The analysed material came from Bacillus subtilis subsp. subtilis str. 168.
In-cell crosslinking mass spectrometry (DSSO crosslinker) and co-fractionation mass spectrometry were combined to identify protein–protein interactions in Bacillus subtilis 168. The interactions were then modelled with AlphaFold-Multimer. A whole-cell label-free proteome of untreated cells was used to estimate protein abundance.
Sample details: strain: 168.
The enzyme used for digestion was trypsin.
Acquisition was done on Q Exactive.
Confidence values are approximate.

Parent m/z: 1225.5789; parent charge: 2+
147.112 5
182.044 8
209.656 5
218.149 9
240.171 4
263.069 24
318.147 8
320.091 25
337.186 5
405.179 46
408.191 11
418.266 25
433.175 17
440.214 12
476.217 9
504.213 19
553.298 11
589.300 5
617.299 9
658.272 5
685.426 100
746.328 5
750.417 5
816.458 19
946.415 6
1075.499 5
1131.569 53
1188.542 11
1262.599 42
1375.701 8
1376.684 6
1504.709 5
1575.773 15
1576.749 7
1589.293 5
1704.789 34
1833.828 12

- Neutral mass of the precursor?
  2449.143 Da, the result of (m/z minus 1.00728) times 2.

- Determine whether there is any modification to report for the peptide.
  Yes. Modification(s): oxidation on M2.

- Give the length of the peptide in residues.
  Length: 23 residues.

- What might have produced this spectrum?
  DM[Oxidation]GIALEEAELMGEEMPGLSLAK
Match probability: 99%

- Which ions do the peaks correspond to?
  y1	147.11
y2	218.15
b2	263.07
internal M[Oxidation]GI	318.15
b3	320.09
a4	405.18
y4	418.27
b4	433.18
b5-CH4SO	440.21
a5	476.22
b5	504.21
b6-CH4SO	553.30
a6	589.30
b6	617.30
y7	685.43
b7	746.33
y8	816.46
b9	946.42
y11	1131.57
b11	1188.54
y12	1262.60
y13	1375.70
y14	1504.71
y15	1575.77
y16	1704.79
y17	1833.83

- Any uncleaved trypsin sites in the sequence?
  None.

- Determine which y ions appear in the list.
  y1, y2, y4, y7, y8, y11, y12, y13, y14, y15, y16 and y17.

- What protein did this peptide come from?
  Uncharacterized oxidoreductase YkwC (ykwC, O34948), residues 241 to 263.